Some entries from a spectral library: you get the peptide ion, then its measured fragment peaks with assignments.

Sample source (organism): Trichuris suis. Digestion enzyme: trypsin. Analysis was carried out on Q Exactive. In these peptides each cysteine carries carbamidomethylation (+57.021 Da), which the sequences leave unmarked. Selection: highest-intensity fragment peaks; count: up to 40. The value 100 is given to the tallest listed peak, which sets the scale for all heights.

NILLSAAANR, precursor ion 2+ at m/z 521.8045
84.045 5
84.081 10
86.097 94 immonium L/I
87.056 20 a1
88.040 5
104.053 7
110.072 14
120.081 15
129.102 10
136.076 7
141.103 9
155.118 10
157.134 61
175.119 12 y1
183.113 15
185.129 50
185.165 6
199.180 8 int(IL-CO)
200.139 100 a2
209.030 13
213.160 5
217.097 5
223.107 10
227.175 5 int(IL)
228.135 57 b2
234.124 65
256.129 6
262.119 40
299.171 49
303.098 7
319.141 4
320.125 13
337.151 10
341.218 24 b3
360.197 4 y3
431.236 9 y4
502.275 12 y5
589.306 54 y6
702.389 49 y7
815.474 64 y8
Match probability: 0.99